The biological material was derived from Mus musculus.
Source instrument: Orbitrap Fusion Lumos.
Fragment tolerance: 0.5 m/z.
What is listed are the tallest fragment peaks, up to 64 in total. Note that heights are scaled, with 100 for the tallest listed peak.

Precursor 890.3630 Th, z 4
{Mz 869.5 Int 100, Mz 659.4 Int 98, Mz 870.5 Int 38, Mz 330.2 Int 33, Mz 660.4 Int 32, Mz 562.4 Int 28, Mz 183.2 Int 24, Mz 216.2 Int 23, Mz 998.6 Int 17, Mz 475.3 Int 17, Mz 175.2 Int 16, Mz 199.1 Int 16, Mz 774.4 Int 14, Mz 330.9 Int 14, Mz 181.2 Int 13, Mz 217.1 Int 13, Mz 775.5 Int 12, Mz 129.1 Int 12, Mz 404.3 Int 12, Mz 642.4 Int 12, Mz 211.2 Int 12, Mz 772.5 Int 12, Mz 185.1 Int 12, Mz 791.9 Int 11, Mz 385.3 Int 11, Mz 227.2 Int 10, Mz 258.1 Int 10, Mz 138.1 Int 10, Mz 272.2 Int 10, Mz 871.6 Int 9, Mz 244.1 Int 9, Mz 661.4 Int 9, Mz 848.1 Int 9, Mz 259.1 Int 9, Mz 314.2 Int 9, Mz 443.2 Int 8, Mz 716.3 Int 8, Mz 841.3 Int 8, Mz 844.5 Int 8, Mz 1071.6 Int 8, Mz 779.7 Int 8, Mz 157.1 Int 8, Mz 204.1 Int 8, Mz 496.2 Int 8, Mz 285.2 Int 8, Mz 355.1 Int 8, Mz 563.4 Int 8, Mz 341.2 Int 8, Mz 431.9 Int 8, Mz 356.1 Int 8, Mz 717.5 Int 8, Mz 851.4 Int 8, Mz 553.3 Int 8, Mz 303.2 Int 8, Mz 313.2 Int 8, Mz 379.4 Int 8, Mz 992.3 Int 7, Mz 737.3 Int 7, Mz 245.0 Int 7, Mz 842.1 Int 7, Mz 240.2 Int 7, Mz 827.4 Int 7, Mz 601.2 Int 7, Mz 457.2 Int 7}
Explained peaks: no assignments
Candidate sequences: no peptide assigned
Observed mass: 3557.423 Da